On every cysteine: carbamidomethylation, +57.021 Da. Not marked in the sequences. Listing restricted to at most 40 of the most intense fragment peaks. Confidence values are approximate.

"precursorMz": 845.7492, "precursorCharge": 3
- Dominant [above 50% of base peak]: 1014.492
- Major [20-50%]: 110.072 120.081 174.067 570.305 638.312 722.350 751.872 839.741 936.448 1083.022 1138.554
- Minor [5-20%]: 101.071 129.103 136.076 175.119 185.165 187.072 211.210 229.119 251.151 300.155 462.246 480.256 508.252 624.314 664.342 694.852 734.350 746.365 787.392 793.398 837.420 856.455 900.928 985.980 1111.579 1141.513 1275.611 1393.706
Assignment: EGLAHGVASFSLGPCGRGPDFFTR, probability 0.90
Backbone bonds with an ion: 9 of 23
Protein match: Azurocidin (AZU1, P20160)
Order not shown by the fragments: E1-G2, S9-D20, F21-T23
Peaks accounted for:
175.119  y1
570.305  y4
900.928  y16^2
936.448  y17^2
985.980  y18^2
1014.492  y19^2
1083.022  y20^2
187.072  b2
300.155  b3
508.252  b5
664.342  b7
480.256  a5
839.741  prec-H2O^3
110.072  H immonium
120.081  F immonium

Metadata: This one is from Homo sapiens. Experimental condition: material: stimulated saliva; extract: LysC and trypsin digest; method: nano-LC C18 reversed phase, Q Exactive HF, top12 DDA HCD. The experiment used HCD for fragmentation.